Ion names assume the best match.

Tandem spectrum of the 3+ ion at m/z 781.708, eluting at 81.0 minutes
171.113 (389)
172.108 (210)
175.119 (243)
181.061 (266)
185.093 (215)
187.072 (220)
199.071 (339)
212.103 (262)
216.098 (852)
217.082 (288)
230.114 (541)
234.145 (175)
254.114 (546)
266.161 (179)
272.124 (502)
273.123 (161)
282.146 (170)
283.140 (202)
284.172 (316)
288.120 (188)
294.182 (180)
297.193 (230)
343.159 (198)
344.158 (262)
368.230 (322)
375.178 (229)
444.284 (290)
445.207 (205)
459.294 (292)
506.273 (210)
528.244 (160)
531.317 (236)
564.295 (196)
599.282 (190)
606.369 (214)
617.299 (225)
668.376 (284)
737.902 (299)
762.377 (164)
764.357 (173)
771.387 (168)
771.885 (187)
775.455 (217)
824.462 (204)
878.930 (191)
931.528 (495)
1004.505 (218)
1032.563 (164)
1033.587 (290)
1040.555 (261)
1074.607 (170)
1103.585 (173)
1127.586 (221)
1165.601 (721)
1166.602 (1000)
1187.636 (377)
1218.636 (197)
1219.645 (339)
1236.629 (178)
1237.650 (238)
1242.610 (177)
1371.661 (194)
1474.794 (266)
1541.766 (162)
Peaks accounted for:
234.145: y2 +SK
444.284: y4 +PL
531.317: y5 +S
266.161: y5++
668.376: y6 +H
1040.555: y9 +PFQ
1127.586: y10 +S
564.295: y10++
1242.610: y11 +D
1371.661: y12 +E
1541.766: y14 +GI
771.387: y14++
878.930: y16++ +SQ
171.113: b2 +LG
762.377: y14-H2O++
282.146: b3-H2O
771.885: y14++ 13C
Call: LGESEASQGIEDSPFQHSPLSK (high)
Mods: none | Matched intensity: 21% | Bond coverage: 11 of 21 | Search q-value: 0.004 | From protein: Germinal-center associated nuclear protein (Mcm3ap, Q9WUU9) | Protein positions: 514-535 | Order not shown by the fragments: L1-G2, E3-A6, S7-Q8, G9-I10, P14-Q16, P19-L20, S21-K22

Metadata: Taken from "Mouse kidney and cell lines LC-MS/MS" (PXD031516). Sample organism: Mus musculus. Tissue lysed, protein reduced/alkylated, digested (Trypsin/Lys-C on S-traps or LysN in urea), MCX/C18 cleanup; nanoLC C18 on Q Exactive Plus (top10 DDA) or EvoSep One with Orbitrap Fusion (DIA, 16 m/z windows). Proteins were cut into peptides with trypsin. Fragmentation was carried out by HCD.